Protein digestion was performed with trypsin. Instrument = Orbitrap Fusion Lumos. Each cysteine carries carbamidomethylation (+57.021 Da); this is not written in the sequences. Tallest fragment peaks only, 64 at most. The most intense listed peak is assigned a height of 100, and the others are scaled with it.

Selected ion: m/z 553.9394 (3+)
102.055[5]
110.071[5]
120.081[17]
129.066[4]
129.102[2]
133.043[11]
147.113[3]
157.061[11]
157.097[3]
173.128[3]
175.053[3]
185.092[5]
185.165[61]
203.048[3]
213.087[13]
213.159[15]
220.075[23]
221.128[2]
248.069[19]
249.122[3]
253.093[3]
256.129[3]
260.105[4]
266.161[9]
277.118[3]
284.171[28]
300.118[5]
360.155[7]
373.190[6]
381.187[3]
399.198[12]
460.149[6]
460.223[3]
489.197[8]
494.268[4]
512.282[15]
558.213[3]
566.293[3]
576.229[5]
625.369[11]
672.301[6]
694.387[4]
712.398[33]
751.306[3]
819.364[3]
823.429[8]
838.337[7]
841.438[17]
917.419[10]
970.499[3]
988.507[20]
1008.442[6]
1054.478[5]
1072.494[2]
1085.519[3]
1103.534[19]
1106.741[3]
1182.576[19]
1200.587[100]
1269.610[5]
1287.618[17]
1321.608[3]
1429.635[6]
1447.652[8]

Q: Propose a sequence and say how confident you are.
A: LVCSPDFESLLDHK (very strong, 99%)

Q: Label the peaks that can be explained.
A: 1200.587 (y10) | 185.165 (a2) | 712.398 (y6) | 284.171 (y2) | 220.075 (internal CS-CO) | 988.507 (y8) | 1182.576 (y10-H2O) | 248.069 (internal CS) | 1103.534 (y9) | 120.081 (Imm-F) | 1287.618 (y11) | 841.438 (y7) | 213.159 (b2) | 512.282 (y4) | 213.087 (internal PD) | 399.198 (y3) | 133.043 (Imm-C(cam)) | 625.369 (y5) | 266.161 (y2-H2O) | 1447.652 (y12) | 823.429 (y7-H2O) | 489.197 (internal PDFE) | 360.155 (internal PDF) | 672.301 (b6) | 460.149 (internal CSPD) | 373.190 (b3) | 1429.635 (y12-H2O) | 300.118 (internal SPD) | 110.071 (Imm-H) | 102.055 (Imm-E) | 576.229 (internal PDFES) | 185.092 (internal SP) | 1269.610 (y11-H2O) | 494.268 (y4-H2O) | 694.387 (y6-H2O) | 260.105 (internal VC) | 277.118 (internal FE) | 147.113 (y1) | 1085.519 (y9-H2O) | 970.499 (y8-H2O) | 460.223 (b4) | 381.187 (y3-H2O) | 157.097 (internal SP-CO) | 819.364 (b7) | 253.093 (internal DH) | 249.122 (internal FE-CO) | 129.102 (y1-H2O)